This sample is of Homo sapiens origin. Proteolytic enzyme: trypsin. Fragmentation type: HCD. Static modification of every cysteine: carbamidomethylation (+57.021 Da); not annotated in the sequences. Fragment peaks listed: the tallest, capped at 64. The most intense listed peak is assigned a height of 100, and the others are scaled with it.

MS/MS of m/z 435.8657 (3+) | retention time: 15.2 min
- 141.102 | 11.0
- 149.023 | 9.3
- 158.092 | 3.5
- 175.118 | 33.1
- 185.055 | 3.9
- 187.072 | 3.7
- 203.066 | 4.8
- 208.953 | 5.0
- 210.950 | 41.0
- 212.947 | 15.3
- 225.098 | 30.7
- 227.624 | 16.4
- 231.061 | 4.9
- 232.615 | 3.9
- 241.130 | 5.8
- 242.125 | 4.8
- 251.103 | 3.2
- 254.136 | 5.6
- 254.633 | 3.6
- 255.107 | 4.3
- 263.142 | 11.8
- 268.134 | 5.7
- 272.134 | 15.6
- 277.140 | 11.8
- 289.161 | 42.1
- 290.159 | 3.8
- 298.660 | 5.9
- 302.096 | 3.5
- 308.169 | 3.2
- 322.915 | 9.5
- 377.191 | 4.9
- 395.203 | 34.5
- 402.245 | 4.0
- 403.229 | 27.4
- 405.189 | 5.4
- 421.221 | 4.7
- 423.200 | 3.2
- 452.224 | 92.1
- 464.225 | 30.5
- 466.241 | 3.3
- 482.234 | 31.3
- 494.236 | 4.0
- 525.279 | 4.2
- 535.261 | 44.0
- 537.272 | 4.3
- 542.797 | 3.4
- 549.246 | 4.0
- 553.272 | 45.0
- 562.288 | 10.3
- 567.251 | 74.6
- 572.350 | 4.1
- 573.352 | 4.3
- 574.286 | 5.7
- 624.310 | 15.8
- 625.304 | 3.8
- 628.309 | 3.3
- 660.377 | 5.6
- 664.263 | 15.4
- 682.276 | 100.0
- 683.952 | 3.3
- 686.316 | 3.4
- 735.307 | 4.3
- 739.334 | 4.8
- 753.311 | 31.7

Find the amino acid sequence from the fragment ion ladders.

Precursor m/z 435.8657 at 3+ works out to 1304.575 Da neutral mass.

y series, reading in from the C-terminus, initial value water plus a proton (19.018):
y1 175.118: +156.100 = R
y2 289.161: +114.043 = N
y3 452.224: +163.063 = Y
y4 567.251: +115.027 = D
y5 682.276: +115.025 = D
y6 753.311: +71.035 = A
Delta mass, final y ion to intact peptide (MH+): 552.27 = a stretch that the mass alone does not identify

The b-ion series, read from the N-terminus, with a start of 1.007 (one proton):
b? 395.203: +394.196 = a stretch that the mass alone does not identify
b? 482.234: +87.031 = S
b? 553.272: +71.038 = A
b? 624.310: +71.038 = A
b? 739.334: +115.024 = D

Reading, N- to C-terminus: [394.196 Da]SAADDYNR (unresolved stretches are given as masses).

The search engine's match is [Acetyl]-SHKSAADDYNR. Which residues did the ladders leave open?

394.196 Da is [Acetyl]-SHK, whose residues add up to 394.196.
The whole peptide comes to 1304.575 Da, against 1304.575 measured.

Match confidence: 0.95
Annotated peaks: 175.118 [y1+], 289.161 [y2+], 452.224 [y3+], 567.251 [y4+], 682.276 [y5+], 753.311 [y6+], 395.203 [b3+], 482.234 [b4+], 553.272 [b5+], 277.140 [b5++], 624.310 [b6+], 739.334 [b7+], 158.092 [y1-NH3+], 272.134 [y2-NH3+], 664.263 [y5-H2O+], 735.307 [y6-H2O+], 377.191 [b3-H2O+], 464.225 [b4-H2O+], 232.615 [b4-H2O++], 535.261 [b5-H2O+], 268.134 [b5-H2O++], 525.279 [a5+], 187.072 [int. AD], 203.066 [int. DD-CO], 231.061 [int. DD], 302.096 [int. ADD]